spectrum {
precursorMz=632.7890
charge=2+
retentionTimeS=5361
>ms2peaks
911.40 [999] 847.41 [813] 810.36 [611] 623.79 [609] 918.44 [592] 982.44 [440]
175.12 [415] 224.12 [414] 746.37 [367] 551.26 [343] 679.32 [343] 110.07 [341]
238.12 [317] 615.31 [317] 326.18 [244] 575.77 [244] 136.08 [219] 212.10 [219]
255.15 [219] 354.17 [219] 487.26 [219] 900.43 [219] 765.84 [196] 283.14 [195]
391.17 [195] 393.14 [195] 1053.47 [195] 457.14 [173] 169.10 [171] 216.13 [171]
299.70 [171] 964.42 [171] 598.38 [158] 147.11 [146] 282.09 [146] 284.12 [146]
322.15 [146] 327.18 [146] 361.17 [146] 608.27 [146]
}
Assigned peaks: y1+ +R 175.12, y5+ 551.26, y6+ +Q 679.32, y7+ +M 810.36, y8+ +T 911.40, y9+ +A 982.44, y10+ +A 1053.47, y11++ +P 575.77, b3+ +GGP 212.10, b4+ +A 283.14, y5-CH4SO+ 487.26, y6-CH4SO+ 615.31, y9-CH4SO+ 918.44, y9-H2O+ 964.42, precursor-H2O++ 623.79, internal PA 169.10
Best hit: GGPAATMQSAAM(ox)R [0.90]
Chemical formula: C49H85N17O18S2
Monoisotopic mass: 1263.5700 Da
Mass error: -5.2 ppm
Matched intensity: 52%
Observed mass: 1263.563 Da

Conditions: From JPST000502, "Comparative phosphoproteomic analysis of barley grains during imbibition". Experimental condition: organism: Hordeum vulgare; strain: Golden Promise; material: embryo; extract: phosphopeptide enrichment (HAMMOC, titania). The protease here was trypsin. MS instrument: TripleTOF 5600.